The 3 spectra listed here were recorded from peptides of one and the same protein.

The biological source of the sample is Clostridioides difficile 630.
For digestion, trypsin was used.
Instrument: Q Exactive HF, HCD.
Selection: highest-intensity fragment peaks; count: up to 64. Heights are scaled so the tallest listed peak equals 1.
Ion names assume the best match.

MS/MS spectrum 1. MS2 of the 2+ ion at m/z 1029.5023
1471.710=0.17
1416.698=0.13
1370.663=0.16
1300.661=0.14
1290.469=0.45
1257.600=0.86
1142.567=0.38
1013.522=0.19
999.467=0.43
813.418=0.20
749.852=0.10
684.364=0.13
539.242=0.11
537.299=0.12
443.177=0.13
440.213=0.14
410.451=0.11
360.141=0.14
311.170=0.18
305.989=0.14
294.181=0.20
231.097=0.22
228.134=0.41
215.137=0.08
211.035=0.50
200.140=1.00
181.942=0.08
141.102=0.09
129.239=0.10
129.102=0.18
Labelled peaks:
m/z 294.181: y2 +FK
m/z 537.299: y4 +KD
m/z 684.364: y5 +F
m/z 813.418: y6 +E
m/z 1013.522: y8 +TV
m/z 1142.567: y9 +E
m/z 1257.600: y10 +N(deam)
m/z 1370.663: y11 +L
m/z 1471.710: y12 +T
m/z 228.134: b2 +NI
m/z 129.102: y1-18
m/z 311.170: b3-18
m/z 440.213: b4-18
m/z 200.140: a2
m/z 215.137: int. IT
m/z 231.097: int. TE
m/z 360.141: int. TEE
Proposed peptide: NITEETLN(deam)ETVEFKDFK (very high)

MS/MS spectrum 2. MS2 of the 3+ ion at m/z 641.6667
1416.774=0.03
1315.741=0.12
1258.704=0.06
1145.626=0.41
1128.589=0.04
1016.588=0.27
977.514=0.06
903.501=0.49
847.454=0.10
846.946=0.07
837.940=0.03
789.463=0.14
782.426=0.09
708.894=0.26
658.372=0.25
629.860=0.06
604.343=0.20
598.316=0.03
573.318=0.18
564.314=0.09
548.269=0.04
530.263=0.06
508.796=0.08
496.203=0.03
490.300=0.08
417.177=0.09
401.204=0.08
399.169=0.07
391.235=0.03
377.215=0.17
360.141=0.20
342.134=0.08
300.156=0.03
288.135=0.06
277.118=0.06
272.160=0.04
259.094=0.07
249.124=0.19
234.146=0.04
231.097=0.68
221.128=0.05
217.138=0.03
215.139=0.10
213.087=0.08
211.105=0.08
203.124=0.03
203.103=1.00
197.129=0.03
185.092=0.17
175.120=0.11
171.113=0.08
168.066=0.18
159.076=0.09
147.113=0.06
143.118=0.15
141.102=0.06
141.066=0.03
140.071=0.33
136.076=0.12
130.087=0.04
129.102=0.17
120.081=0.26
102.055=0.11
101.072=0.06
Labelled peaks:
m/z 175.120: y1 +R
m/z 377.215: y3 +TT
m/z 490.300: y4 +I
m/z 604.343: y5 +N
m/z 789.463: y6 +K(cam)
m/z 903.501: y7 +N
m/z 1016.588: y8 +I
m/z 508.796: y8^2
m/z 1145.626: y9 +E
m/z 573.318: y9^2
m/z 1258.704: y10 +I
m/z 629.860: y10^2
m/z 1315.741: y11 +G
m/z 658.372: y11^2
m/z 1416.774: y12 +T
m/z 708.894: y12^2
m/z 782.426: y13^2 +F
m/z 846.946: y14^2 +E
m/z 231.097: b2 +TE
m/z 360.141: b3 +E
m/z 1128.589: y9-17
m/z 564.314: y9-18^2
m/z 837.940: y14-18^2
m/z 213.087: b2-18
m/z 342.134: b3-18
m/z 203.103: a2
m/z 141.066: int. TG-18
m/z 143.118: int. GI-28
m/z 159.076: int. TG
m/z 171.113: int. GI
m/z 197.129: int. IT-18
m/z 215.139: int. IT
m/z 221.128: int. FT-28
m/z 249.124: int. FT
m/z 259.094: int. EE
m/z 272.160: int. TGI
m/z 277.118: int. EF
m/z 300.156: int. GIE
m/z 401.204: int. TGIE
m/z 102.055: immonium E
m/z 120.081: immonium F
m/z 847.454: y14^2 M+1
Proposed peptide: TEEFTGIEINK(cam)NITTR (high)

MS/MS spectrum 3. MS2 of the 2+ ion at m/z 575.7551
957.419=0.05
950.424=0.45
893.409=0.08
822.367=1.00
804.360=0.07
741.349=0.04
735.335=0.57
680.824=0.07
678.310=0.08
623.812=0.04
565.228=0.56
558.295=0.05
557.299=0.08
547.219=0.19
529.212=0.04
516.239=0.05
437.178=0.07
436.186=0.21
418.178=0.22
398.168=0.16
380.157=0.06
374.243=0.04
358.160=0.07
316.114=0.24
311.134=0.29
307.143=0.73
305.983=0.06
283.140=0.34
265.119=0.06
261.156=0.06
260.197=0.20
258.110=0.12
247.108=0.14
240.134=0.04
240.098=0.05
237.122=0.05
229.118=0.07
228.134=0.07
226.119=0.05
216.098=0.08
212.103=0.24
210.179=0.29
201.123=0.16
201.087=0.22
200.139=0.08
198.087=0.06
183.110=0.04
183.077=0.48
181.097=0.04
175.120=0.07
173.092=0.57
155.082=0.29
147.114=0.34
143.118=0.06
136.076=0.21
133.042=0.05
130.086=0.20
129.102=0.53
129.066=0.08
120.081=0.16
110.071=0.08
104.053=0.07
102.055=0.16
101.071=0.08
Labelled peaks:
m/z 147.114: y1 +K
m/z 307.143: y2 +C(cam)
m/z 436.186: y3 +Q(deam)
m/z 565.228: y4 +E
m/z 678.310: y5 +I
m/z 735.335: y6 +G
m/z 822.367: y7 +S
m/z 893.409: y8 +A
m/z 950.424: y9 +G
m/z 201.087: b2 +EA
m/z 258.110: b3 +G
m/z 129.102: y1-18
m/z 130.086: y1-17
m/z 418.178: y3-18
m/z 547.219: y4-18
m/z 804.360: y7-18
m/z 183.077: b2-18
m/z 240.098: b3-18
m/z 311.134: b4-18
m/z 398.168: b5-18
m/z 102.055: a1
m/z 173.092: a2
m/z 101.071: int. AG-28
m/z 129.066: int. AG
m/z 198.087: int. GAS-18
m/z 216.098: int. GAS
m/z 133.042: immonium C(cam)
Proposed peptide: EAGASGIEQ(deam)C(cam)K (very high)

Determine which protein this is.
Spore coat protein CotB (cotB, Q18C29).

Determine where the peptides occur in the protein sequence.
TEEFTGIEINKNITTR (88-103), NITEETLNETVEFKDFK (247-263), EAGASGIEQCK (264-274).

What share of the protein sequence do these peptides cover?
They cover 14% of the protein, 44 of its 304 residues.